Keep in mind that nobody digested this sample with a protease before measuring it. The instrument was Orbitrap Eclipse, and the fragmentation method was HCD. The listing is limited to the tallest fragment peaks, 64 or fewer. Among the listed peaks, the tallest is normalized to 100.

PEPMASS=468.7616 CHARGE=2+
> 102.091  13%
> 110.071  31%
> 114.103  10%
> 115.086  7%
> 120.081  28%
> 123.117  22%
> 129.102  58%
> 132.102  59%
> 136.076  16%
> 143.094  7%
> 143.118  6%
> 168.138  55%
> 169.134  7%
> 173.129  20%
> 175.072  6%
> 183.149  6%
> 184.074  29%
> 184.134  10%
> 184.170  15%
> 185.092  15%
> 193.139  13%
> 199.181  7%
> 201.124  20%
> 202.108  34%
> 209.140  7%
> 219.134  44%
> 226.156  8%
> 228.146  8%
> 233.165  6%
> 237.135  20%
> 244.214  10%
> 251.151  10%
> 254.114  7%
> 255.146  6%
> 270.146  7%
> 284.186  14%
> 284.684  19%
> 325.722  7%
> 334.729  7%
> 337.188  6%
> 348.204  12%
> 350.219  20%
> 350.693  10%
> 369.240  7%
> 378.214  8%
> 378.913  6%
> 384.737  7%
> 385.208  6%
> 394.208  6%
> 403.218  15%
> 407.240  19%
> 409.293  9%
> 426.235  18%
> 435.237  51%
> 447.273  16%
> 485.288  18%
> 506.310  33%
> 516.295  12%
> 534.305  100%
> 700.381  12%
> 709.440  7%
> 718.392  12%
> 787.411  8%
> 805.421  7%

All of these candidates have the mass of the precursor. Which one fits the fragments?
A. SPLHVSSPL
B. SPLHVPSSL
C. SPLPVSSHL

Selected: B, SPLHVPSSL. b and y ions with a match: 6 for A, 8 for B and 4 for C.

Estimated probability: 99%
Fragment matches: 132.102 y1 | 219.134 y2 | 403.218 y4 | 185.092 b2 | 435.237 b4 | 534.305 b5 | 718.392 b7 | 805.421 b8 | 201.124 y2-H2O | 385.208 y4-H2O | 516.295 b5-H2O | 700.381 b7-H2O | 350.693 b7-H2O(2+) | 787.411 b8-H2O | 394.208 b8-H2O(2+) | 407.240 a4 | 506.310 a5 | 348.204 int PLH | 350.219 int LHV | 447.273 int PLHV | 110.071 immonium H